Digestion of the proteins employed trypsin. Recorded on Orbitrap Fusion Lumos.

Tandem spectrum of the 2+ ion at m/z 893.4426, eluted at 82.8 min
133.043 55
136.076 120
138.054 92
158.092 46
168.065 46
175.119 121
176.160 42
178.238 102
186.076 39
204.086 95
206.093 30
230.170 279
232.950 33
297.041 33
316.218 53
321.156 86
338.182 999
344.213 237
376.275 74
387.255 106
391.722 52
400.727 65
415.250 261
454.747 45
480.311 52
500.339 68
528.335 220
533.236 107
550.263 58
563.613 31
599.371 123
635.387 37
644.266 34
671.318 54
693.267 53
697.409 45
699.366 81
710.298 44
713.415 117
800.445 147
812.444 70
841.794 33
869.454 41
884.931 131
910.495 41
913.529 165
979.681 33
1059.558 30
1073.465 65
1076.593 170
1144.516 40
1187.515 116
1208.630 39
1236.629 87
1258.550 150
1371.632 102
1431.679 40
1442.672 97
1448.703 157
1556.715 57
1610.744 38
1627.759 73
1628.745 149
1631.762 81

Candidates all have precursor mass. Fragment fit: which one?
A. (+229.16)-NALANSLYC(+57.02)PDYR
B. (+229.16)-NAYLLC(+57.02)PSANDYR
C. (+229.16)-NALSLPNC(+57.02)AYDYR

The answer is A. A count of matched b and y ions gives 19 for A, 7 for B and 9 for C.

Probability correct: 99%
Assigned peaks: y2 338.182; tag ion 230.170; b2 415.250; b1 344.213; b3 528.335; b8 1076.593; b7 913.529; b11 1448.703; y10 1258.550; b6 800.445; precursor-NH3++ 884.931; b4 599.371; y1 175.119; Y immonium 136.076; b5 713.415; y9 1187.515; y4-NH3 533.236; a2 387.255; y11 1371.632; y12 1442.672; b9 1236.629; y2-NH3 321.156; a3 500.339; y8 1073.465; y4 550.263; C(cam) immonium 133.043; a1 316.218; y5-NH3 693.267; y1-NH3 158.092; y5 710.298; b11-NH3 1431.679; a9 1208.630; b8-NH3 1059.558